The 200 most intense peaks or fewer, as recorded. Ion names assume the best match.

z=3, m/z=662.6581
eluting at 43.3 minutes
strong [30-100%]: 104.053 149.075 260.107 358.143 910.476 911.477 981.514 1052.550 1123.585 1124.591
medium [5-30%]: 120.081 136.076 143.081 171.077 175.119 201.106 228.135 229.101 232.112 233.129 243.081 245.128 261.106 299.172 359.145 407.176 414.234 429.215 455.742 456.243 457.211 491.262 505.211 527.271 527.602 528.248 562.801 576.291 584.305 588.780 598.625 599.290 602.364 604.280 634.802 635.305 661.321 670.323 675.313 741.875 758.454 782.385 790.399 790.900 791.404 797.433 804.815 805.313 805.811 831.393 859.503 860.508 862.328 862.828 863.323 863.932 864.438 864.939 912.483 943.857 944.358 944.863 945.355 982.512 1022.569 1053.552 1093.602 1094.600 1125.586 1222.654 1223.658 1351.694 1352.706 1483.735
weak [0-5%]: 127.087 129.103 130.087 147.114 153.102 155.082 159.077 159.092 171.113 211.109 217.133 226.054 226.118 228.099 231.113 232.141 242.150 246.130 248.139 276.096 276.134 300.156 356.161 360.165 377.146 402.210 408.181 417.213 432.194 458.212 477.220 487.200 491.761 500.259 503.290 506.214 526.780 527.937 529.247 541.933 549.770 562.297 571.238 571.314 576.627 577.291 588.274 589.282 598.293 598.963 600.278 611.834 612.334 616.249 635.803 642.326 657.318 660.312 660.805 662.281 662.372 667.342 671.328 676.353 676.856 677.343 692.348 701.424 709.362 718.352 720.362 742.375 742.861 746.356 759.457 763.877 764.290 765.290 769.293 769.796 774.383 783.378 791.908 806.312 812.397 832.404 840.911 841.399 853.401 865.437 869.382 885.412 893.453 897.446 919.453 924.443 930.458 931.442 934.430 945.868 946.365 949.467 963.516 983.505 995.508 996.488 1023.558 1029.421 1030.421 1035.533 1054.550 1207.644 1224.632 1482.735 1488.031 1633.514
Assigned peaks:
910.48 → y9
260.11 → b2
1123.59 → y12
1052.55 → y11
358.14 → internal PME
981.51 → y10
911.48 → y9 M+1
104.05 → M immonium
1124.59 → y12 M+1
1053.55 → y11 M+1
790.40 → y16++
790.90 → y16++ M+1
243.08 → b2-NH3
457.21 → internal PMEV
455.74 → y9++
1222.65 → y13
982.51 → y10 M+1
863.93 → y17++
229.10 → internal PM
201.11 → internal PM-CO
407.18 → b3
528.25 → internal PMEVA
599.29 → internal PMEVAA
864.44 → y17++ M+1
1351.69 → y14
505.21 → internal FPME
584.31 → y6
1223.66 → y13 M+1
299.17 → y3-H2O
527.27 → y16+++
120.08 → F immonium
864.94 → y17++ M+2
171.08 → internal P[+15.9949]G
1352.71 → y14 M+1
912.48 → y9 M+2
576.29 → y17+++
232.11 → a2
527.60 → y16+++ M+1
797.43 → y8
359.15 → internal PME M+1
456.24 → y9++ M+1
491.26 → y10++
791.40 → y16++ M+2
1125.59 → y12 M+2
245.13 → internal FP
741.88 → y15++
143.08 → internal AA
562.80 → y12++ M+1
1483.74 → y15 M+1
414.23 → y4
526.78 → y11++
1054.55 → y11 M+2
893.45 → y9-NH3
742.38 → y15++ M+1
1482.74 → y15
129.10 → y1-H2O
458.21 → internal PMEV M+1
217.13 → internal FP-CO
562.30 → y12++
248.14 → internal QF-CO
611.83 → y13++
242.15 → internal VAA
676.86 → y14++ M+1
676.35 → y14++
276.13 → internal QF
506.21 → internal FPME M+1
211.11 → internal PP[+15.9949]
491.76 → y10++ M+1
612.33 → y13++ M+1
147.11 → y1
865.44 → y17++ M+3
408.18 → b3 M+1
919.45 → y18-NH3++
576.63 → y17+++ M+1
529.25 → internal PMEVA M+1
934.43 → b8
159.09 → y3++
791.91 → y16++ M+3
127.09 → internal GP-CO
527.94 → y16+++ M+2
487.20 → b4-NH3
300.16 → y3-NH3
667.34 → y14-H2O++
130.09 → y1-NH3
155.08 → internal GP
171.11 → internal VA
1035.53 → y11-NH3
ID: MQFPMEVAAAP[+15.9949]GRP[+15.9949]GPP[+15.9949]GK (fair)

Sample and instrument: The sample originates from Mus musculus. Sample conditions: material: extracellular matrix deposited by neonatal dermal fibroblasts; genotype: Spag17 heterozygous; extract: decellularized matrix, urea solubilized, deglycosylated, Lys-C/trypsin digest. Protein digestion was performed with trypsin. Instrument of acquisition: LTQ Orbitrap Velos.